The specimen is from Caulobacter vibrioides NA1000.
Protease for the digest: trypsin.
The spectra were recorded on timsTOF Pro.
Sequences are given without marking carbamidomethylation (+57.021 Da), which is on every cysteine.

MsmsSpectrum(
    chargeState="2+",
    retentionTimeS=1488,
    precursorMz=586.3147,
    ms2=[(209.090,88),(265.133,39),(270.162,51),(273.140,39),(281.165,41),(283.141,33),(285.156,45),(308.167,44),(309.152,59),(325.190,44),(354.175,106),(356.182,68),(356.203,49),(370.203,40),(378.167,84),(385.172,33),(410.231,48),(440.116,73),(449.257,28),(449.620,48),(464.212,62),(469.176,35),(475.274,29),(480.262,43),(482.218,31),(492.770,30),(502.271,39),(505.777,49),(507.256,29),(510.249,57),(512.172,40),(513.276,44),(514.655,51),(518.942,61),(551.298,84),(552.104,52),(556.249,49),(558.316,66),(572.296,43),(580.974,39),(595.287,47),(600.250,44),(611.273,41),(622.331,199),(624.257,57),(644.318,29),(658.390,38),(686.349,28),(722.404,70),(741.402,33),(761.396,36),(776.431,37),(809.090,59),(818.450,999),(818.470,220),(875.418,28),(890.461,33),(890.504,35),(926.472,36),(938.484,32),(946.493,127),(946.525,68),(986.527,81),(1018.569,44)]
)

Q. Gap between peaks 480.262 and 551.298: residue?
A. Gap 71.036: alanine (A), residue mass 71.037.

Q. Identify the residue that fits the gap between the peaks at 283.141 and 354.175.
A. Subtraction gives 71.034, which matches the residue mass of alanine (A) (71.037).

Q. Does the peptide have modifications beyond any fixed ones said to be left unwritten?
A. Nope.

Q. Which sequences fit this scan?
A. GPAGAPVAAYAAR
Confidence in the match: near certain, 99%

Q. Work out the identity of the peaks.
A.
480.262 → y4
551.298 → y5 +A
622.331 → y6 +A
818.450 → y8 +PV
946.525 → y10 +GA
283.141 → b4
354.175 → b5 +A
926.472 → b11
265.133 → b4-H2O
325.190 → internal GAPV

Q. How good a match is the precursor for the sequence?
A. The calculated m/z is 586.3146, so the error is +0.2 ppm.

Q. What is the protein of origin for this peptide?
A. Phosphatidylserine decarboxylase (CCNA_02603, A0A0H3CA72), residues 188 to 200.

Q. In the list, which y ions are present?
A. y4, y5, y6, y8 and y10.

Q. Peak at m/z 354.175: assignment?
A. Identity of m/z 354.175: b5 - the first 5 residues (GPAGA), charge 1+.